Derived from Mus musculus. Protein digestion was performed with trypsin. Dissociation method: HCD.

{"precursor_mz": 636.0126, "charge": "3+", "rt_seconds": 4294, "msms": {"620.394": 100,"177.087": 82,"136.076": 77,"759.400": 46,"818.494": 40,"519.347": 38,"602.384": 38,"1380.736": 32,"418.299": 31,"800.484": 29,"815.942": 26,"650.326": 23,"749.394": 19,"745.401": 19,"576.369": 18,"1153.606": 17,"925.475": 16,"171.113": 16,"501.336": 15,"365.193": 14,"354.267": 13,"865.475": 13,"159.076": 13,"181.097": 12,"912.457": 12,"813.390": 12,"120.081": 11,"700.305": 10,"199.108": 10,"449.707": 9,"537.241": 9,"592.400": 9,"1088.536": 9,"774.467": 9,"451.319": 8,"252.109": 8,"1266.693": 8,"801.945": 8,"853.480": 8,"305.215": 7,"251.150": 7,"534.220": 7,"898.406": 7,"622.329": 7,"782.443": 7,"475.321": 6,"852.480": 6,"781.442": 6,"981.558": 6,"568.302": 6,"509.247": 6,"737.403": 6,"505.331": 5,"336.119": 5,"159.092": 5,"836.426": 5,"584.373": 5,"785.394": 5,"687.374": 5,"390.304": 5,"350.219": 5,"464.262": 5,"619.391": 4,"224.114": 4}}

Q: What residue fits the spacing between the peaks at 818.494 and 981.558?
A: The residue matching the gap of 163.064 is tyrosine (Y), residue mass 163.063.

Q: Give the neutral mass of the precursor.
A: Applying (m/z − 1.00728) × 3 yields 1905.016 Da.

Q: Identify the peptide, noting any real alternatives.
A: [+304.2071]-LTTPTYGDLNHLVSA, 99%

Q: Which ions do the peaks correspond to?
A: 620.394 b3, 177.087 y2, 136.076 imm(Y), 759.400 b11++, 818.494 b5, 519.347 b2, 602.384 b3-H2O, 1380.736 b10, 418.299 b1, 800.484 b5-H2O, 815.942 b12++, 1153.606 b8, 925.475 y9, 171.113 int TP-CO, 501.336 b2-H2O, 365.193 int LNH, 865.475 b13++, 159.076 y2-H2O, 181.097 int TP-H2O, 199.108 int TP, 592.400 a3, 1088.536 y10, 252.109 int NH, 1266.693 b9, 305.215 whole tag, 251.150 int HL, 534.220 int PTYGD, 622.329 y6-H2O, 981.558 b6, 336.119 int YGD, 390.304 a1, 350.219 int HLV, 464.262 int NHLV, 224.114 int NH-CO

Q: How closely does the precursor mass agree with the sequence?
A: The mass error is -0.5 ppm, as the calculated m/z is 636.0129.

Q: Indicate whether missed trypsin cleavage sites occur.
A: Zero missed sites.

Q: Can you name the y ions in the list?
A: y2, y9 and y10.